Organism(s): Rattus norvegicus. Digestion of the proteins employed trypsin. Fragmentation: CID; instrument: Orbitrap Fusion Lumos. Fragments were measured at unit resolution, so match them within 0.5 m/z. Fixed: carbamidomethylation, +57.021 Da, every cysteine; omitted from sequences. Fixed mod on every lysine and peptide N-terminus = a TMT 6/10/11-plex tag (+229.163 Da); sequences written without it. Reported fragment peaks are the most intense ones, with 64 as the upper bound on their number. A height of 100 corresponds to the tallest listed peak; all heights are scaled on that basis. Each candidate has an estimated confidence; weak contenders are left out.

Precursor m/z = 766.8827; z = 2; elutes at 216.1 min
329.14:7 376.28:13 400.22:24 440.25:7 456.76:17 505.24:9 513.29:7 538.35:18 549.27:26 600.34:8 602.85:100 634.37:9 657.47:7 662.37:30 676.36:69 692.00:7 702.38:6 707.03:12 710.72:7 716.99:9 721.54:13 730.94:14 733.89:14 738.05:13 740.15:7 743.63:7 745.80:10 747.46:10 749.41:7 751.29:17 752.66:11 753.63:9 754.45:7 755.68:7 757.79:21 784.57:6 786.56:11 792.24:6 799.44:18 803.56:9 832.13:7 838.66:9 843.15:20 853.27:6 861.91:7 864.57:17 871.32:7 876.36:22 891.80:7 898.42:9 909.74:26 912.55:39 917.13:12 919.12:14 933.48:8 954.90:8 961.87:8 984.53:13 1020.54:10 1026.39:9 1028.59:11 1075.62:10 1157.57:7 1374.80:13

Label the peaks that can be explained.
329.14 [y2] | 400.22 [b5++] | 440.25 [y3-H2O] | 456.76 [b6++] | 538.35 [b7++] | 549.27 [b3] | 602.85 [b8++] | 634.37 [a4] | 662.37 [b4] | 676.36 [b9++] | 757.79 [precursor-H2O++] | 799.44 [b5] | 853.27 [y6-H2O] | 871.32 [y6] | 912.55 [b6] | 984.53 [y7] | 1075.62 [b7]

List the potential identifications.
FGDIHIYEFY
Certainty: 99%

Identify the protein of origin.
Long-chain fatty acid transport protein 2 (Slc27a2, P97524), residues 353 to 362; it is shared, with other genes numbering 1.

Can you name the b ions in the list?
b3, b4, b5, b6, b7, b8 and b9.

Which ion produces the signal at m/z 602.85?
m/z 602.85 = b8++; the first 8 residues (FGDIHIYE), charge 2+.

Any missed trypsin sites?
No missed sites.